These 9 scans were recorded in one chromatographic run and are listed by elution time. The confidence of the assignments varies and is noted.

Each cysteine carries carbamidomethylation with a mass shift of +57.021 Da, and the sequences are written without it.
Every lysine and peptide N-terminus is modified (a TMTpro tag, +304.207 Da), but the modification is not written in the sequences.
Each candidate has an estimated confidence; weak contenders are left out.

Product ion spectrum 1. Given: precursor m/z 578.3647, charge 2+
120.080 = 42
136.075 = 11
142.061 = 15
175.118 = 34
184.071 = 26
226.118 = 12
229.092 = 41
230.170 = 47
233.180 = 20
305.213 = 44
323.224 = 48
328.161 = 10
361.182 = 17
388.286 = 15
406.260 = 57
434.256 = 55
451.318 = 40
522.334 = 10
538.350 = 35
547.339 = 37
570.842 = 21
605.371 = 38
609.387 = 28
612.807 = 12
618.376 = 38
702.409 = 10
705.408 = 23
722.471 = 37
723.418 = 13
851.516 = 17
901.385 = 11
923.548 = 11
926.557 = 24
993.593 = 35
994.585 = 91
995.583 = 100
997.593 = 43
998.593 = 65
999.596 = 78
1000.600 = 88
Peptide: EIAILHR (outside chance); alternatively EIALLHR (outside chance)
Annotation, assuming the first:
120.080 = 42 none
136.075 = 11 none
142.061 = 15 none
175.118 = 34 y1
184.071 = 26 none
226.118 = 12 none
229.092 = 41 none
230.170 = 47 none
233.180 = 20 none
305.213 = 44 whole tag
323.224 = 48 none
328.161 = 10 none
361.182 = 17 none
388.286 = 15 none
406.260 = 57 a1
434.256 = 55 b1
451.318 = 40 none
522.334 = 10 none
538.350 = 35 y4
547.339 = 37 b2
570.842 = 21 none
605.371 = 38 none
609.387 = 28 y5
612.807 = 12 none
618.376 = 38 b3
702.409 = 10 none
705.408 = 23 none
722.471 = 37 y6
723.418 = 13 none
851.516 = 17 none
901.385 = 11 none
923.548 = 11 none
926.557 = 24 none
993.593 = 35 none
994.585 = 91 none
995.583 = 100 none
997.593 = 43 none
998.593 = 65 none
999.596 = 78 none
1000.600 = 88 none

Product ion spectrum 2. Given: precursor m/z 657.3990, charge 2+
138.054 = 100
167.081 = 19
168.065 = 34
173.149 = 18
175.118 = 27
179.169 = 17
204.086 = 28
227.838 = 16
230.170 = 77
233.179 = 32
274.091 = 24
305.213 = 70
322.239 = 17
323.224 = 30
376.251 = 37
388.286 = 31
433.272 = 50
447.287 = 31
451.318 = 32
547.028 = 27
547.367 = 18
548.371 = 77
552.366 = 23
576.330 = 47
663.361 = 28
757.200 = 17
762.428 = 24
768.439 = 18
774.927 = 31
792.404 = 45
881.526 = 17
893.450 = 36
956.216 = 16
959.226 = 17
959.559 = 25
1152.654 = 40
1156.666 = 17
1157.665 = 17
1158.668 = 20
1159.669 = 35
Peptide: AGTEVTK (favoured)
Annotation:
138.054 = 100 none
167.081 = 19 none
168.065 = 34 none
173.149 = 18 none
175.118 = 27 none
179.169 = 17 none
204.086 = 28 none
227.838 = 16 none
230.170 = 77 none
233.179 = 32 none
274.091 = 24 none
305.213 = 70 whole tag
322.239 = 17 none
323.224 = 30 none
376.251 = 37 b1
388.286 = 31 none
433.272 = 50 b2
447.287 = 31 none
451.318 = 32 y1
547.028 = 27 none
547.367 = 18 none
548.371 = 77 none
552.366 = 23 y2
576.330 = 47 none
663.361 = 28 b4
757.200 = 17 none
762.428 = 24 b5
768.439 = 18 none
774.927 = 31 none
792.404 = 45 none
881.526 = 17 y5
893.450 = 36 none
956.216 = 16 none
959.226 = 17 none
959.559 = 25 none
1152.654 = 40 none
1156.666 = 17 none
1157.665 = 17 none
1158.668 = 20 none
1159.669 = 35 none

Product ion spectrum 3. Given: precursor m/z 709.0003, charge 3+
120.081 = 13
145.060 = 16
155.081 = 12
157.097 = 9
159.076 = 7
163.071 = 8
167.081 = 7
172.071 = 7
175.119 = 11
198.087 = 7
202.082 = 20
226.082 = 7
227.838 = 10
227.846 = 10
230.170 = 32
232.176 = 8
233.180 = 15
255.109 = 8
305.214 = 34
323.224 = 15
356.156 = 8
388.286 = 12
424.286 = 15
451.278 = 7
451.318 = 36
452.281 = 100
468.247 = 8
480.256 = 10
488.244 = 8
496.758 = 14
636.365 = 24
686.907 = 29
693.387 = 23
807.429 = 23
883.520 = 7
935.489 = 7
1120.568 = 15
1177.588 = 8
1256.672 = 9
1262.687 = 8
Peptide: no reliable match

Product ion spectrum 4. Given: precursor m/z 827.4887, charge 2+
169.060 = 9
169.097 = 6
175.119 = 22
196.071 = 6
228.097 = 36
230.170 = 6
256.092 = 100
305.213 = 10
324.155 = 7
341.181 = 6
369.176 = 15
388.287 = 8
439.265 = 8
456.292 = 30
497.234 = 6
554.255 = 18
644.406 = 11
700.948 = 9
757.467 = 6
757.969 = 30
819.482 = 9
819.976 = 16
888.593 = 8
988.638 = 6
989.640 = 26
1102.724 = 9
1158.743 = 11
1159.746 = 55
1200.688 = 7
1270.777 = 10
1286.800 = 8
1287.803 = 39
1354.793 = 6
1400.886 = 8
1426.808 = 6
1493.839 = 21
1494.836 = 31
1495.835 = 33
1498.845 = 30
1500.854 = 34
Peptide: no confident match

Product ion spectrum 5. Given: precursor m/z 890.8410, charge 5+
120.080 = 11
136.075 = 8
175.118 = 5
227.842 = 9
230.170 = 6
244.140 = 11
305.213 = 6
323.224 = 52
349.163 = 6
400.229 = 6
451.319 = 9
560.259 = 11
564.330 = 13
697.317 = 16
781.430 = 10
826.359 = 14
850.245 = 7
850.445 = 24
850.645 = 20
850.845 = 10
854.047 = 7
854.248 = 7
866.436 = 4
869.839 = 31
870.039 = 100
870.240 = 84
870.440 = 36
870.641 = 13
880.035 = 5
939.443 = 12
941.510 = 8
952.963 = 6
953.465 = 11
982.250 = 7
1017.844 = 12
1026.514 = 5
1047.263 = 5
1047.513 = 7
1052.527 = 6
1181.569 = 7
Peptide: unassigned

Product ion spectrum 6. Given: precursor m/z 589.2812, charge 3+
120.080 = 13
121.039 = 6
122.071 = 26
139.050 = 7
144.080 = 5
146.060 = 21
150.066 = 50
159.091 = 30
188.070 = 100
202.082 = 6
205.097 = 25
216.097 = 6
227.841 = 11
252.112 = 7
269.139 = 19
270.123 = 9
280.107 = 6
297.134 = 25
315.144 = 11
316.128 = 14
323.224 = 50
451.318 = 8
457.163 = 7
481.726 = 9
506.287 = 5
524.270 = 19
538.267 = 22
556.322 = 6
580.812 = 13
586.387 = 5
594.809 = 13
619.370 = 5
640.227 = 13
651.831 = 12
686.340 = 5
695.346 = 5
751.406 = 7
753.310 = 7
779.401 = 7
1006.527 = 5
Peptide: no reliable match

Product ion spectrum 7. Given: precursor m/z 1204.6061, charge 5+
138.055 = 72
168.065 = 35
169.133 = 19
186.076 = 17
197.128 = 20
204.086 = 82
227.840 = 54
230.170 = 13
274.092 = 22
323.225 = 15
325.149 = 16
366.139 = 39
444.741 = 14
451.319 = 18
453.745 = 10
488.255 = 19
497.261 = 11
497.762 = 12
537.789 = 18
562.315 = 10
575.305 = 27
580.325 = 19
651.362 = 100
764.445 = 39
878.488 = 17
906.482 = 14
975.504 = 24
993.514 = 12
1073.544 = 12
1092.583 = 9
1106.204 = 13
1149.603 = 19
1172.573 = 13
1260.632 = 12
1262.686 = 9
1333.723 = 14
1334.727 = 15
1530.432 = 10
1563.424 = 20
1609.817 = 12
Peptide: unknown

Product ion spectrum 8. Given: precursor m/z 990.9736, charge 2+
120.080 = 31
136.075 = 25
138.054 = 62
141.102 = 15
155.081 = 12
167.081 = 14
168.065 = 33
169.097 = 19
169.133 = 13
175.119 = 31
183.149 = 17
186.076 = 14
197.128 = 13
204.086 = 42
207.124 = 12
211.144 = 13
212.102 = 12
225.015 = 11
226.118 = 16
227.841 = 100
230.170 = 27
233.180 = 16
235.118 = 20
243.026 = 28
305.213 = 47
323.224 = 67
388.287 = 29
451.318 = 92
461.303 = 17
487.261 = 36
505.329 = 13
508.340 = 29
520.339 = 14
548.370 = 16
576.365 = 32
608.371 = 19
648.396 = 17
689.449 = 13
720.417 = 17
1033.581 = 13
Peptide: none found

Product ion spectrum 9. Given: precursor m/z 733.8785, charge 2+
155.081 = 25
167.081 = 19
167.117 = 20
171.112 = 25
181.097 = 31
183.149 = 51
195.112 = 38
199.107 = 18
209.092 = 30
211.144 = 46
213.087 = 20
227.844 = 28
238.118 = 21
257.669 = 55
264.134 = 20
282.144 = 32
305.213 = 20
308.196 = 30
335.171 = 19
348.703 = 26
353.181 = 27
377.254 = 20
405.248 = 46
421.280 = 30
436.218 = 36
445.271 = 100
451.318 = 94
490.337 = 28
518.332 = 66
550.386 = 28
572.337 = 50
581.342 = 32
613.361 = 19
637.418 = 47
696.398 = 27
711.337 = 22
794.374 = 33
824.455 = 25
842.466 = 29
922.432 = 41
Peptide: unknown

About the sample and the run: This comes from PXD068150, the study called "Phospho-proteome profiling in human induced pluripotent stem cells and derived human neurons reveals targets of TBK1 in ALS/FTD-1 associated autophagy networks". The sample derives from Homo sapiens. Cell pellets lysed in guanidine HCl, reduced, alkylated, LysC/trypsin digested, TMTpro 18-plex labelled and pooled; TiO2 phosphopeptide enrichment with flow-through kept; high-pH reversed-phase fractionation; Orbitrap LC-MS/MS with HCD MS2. Sample details: method: TMTpro 18-plex, Orbitrap HCD MS2. Peptides were generated by digestion with trypsin. MS/MS fragmentation: HCD.